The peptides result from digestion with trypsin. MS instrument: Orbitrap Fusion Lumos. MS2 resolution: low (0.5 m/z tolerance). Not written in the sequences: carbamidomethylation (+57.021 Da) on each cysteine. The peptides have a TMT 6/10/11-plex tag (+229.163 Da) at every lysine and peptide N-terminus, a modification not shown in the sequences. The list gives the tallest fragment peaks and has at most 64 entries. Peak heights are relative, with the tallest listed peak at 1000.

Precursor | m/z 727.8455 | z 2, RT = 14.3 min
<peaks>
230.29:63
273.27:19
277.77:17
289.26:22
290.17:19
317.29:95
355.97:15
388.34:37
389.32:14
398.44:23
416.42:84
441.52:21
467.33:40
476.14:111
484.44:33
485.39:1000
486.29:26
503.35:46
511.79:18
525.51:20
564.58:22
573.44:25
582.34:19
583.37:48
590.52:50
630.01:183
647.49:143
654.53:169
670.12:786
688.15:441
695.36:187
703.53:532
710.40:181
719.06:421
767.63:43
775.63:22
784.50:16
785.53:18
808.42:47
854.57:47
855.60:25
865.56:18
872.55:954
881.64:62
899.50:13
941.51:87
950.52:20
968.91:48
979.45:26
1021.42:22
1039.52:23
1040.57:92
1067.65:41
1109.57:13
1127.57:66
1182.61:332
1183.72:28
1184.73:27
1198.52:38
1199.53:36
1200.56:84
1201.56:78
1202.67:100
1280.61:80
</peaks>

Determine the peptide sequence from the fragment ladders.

The precursor m/z of 727.8455 at charge 2+ translates to a neutral mass of 1453.676 Da.

y ions read from the C-terminal end; the starting point is water plus a proton (19.018):
y(n) 476.14: +457.12 = a gap, not read here
y(n) 590.52: +114.38 = N
y(n) 647.49: +56.97 = G
y(n) 775.63: +128.14 = Q
y(n) 872.55: +96.92 = P
y(n) 1039.52: +166.97 = a gap, not read here
The whole peptide (MH+) lies 415.16 above the last y ion, matching perhaps W, or A + D, or E + G, or S + V, after taking off the terminal +229.16 (order unknown)

b series | from N-terminus | start H+ (1.007):
b1 317.29: +316.28 = S with the terminal +229.16
b2 416.42: +99.13 = V
b(n) 583.37: +166.95 = a gap, not read here
b(n) 808.42: +225.05 = perhaps P + Q (order unknown)
b(n) 865.56: +57.14 = G
b(n) 979.45: +113.89 = N
b(n) 1280.61: +301.16 = perhaps D + W (order unknown)
Delta mass, final b ion to full peptide (MH+ minus water): 156.06 = R

Combined: SV{166.95}PQGN{301.16}R. These steps give only the mass of each gap.

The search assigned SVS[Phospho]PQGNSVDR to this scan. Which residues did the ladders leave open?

166.95 = S[Phospho] (calculated 166.998)
301.16 = SVD (calculated 301.127)
Whole peptide: calculated 1453.677 Da, measured 1453.676.

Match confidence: 99%
Identified fragments: 289.26 = a1, 317.29 = b1, 398.44 = b2-H2O, 416.42 = b2, 476.14 = y4, 485.39 = b3-H3PO4, 486.29 = b3-H3PO4 iso1, 573.44 = y5-NH3, 582.34 = b4-H3PO4, 583.37 = b3, 590.52 = y5, 647.49 = y6, 710.40 = b5-H3PO4, 719.06 = precursor-H2O 2+, 767.63 = b6-H3PO4, 775.63 = y7, 808.42 = b5, 854.57 = y8-H2O, 865.56 = b6, 872.55 = y8, 881.64 = b7-H3PO4, 941.51 = y9-H3PO4, 979.45 = b7, 1021.42 = y9-H2O, 1039.52 = y9, 1040.57 = y10-H3PO4, 1067.65 = b9-H3PO4, 1182.61 = b10-H3PO4, 1183.72 = b10-H3PO4 iso1, 1280.61 = b10